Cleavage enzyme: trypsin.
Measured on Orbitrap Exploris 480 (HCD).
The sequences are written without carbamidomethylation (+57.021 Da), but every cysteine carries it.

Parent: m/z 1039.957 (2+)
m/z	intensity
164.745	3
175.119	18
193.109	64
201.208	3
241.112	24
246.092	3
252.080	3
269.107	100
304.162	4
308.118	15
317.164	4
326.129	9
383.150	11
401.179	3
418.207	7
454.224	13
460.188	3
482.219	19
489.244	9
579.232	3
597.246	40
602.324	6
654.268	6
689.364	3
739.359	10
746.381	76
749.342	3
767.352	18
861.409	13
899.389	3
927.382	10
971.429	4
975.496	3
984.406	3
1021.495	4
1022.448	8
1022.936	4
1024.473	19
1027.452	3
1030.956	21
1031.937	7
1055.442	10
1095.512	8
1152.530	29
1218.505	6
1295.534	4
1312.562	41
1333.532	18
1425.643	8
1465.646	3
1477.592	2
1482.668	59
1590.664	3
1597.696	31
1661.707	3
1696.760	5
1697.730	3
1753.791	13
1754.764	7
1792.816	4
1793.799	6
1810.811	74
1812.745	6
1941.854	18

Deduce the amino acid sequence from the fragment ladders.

Precursor m/z 1039.957 at 2+ works out to 2077.899 Da neutral mass.

y series (read from the C-terminus; start 19.018, water plus a proton):
y1 175.119: +156.101 = R
y2 304.162: +129.043 = E
y3 418.207: +114.045 = N
y4 489.244: +71.037 = A
y5 602.324: +113.080 = L/I
y6 689.364: +87.040 = S
y7 746.381: +57.017 = G
y8 861.409: +115.028 = D
y9 1024.473: +163.064 = Y
y10 1095.512: +71.039 = A
y11 1152.530: +57.018 = G
y12 1312.562: +160.032 = C(+57.02)
y13 1425.643: +113.081 = L/I
y14 1482.668: +57.025 = G
y15 1597.696: +115.028 = D
y16 1696.760: +99.064 = V
y17 1753.791: +57.031 = G
y18 1810.811: +57.020 = G
y19 1941.854: +131.043 = M
End of the y ladder to MH+: 137.05 = H

b ladder from the N-terminus, baseline proton = 1.007:
b2 269.107: +268.100 = a gap, perhaps H + M
b3 326.129: +57.022 = G
b4 383.150: +57.021 = G
b5 482.219: +99.069 = V
b6 597.246: +115.027 = D
b7 654.268: +57.022 = G
b8 767.352: +113.084 = L/I
b9 927.382: +160.030 = C(+57.02)
b10 984.406: +57.024 = G
b11 1055.442: +71.036 = A
b12 1218.505: +163.063 = Y
b13 1333.532: +115.027 = D
b15 1477.592: +144.060 = a gap, perhaps G + S
b16 1590.664: +113.072 = L/I
b17 1661.707: +71.043 = A
Last b ion to MH+ minus water: 399.19 = residues not identified by this step

Match: HMGGVDGLCGAYDGSLANER, calculated mass 2077.895 Da. Telling L from I takes more than these masses.

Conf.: near certain, 99%
Fragment matches: 175.119 -> y1; 241.112 -> a2; 246.092 -> internal MGG; 269.107 -> b2; 304.162 -> y2; 308.118 -> b3-18; 326.129 -> b3; 383.150 -> b4; 401.179 -> y3-17; 418.207 -> y3; 454.224 -> a5; 482.219 -> b5; 489.244 -> y4; 579.232 -> b6-18; 597.246 -> b6; 602.324 -> y5; 654.268 -> b7; 689.364 -> y6; 739.359 -> a8; 746.381 -> y7; 749.342 -> b8-18; 767.352 -> b8; 861.409 -> y8; 899.389 -> a9; 927.382 -> b9; 971.429 -> y19(2+); 984.406 -> b10; 1024.473 -> y9; 1027.452 -> a11; 1030.956 -> precursor-18(2+); 1055.442 -> b11; 1095.512 -> y10; 1152.530 -> y11; 1218.505 -> b12; 1295.534 -> y12-17; 1312.562 -> y12; 1333.532 -> b13; 1425.643 -> y13; 1465.646 -> y14-17; 1477.592 -> b15; 1482.668 -> y14; 1590.664 -> b16; 1597.696 -> y15; 1661.707 -> b17; 1696.760 -> y16; 1753.791 -> y17; 1810.811 -> y18; 1941.854 -> y19